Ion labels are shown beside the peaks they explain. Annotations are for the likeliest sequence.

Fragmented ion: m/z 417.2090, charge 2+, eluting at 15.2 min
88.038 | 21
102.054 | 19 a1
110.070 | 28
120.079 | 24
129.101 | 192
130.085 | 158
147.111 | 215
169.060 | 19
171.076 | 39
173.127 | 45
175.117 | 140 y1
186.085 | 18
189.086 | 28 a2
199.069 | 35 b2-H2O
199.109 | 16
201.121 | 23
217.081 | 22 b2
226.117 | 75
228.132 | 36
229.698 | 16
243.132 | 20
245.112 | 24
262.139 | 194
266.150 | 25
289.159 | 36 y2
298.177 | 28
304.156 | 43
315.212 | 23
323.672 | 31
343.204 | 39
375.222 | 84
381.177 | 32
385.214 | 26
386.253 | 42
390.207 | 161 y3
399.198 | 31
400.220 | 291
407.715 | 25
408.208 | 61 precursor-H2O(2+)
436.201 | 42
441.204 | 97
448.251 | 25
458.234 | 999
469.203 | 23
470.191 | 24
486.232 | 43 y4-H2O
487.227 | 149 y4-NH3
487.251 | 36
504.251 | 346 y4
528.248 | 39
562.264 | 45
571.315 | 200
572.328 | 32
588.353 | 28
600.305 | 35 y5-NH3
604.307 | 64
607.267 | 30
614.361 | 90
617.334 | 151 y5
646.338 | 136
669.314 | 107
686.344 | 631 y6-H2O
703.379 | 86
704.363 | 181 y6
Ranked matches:
1. ESLNTNR (prob. 0.99)
Modifications: none
Elemental formula: C32H56N12O14
Theoretical neutral mass: 832.4039 Da
Mass error: -0.5 ppm
Share of listed intensity explained: 34%
Backbone bonds with an ion: 6 of 6
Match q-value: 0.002
Observed mass: 832.403 Da
Order taken from the database: none

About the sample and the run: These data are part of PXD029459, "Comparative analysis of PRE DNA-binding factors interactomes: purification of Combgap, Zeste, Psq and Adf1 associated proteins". Taxonomy: Drosophila melanogaster. Sample conditions: strain: S2 cells; material: nuclear extract; extract: immunoprecipitation eluate. Cleaved with trypsin. MS/MS acquired on Orbitrap Fusion Lumos.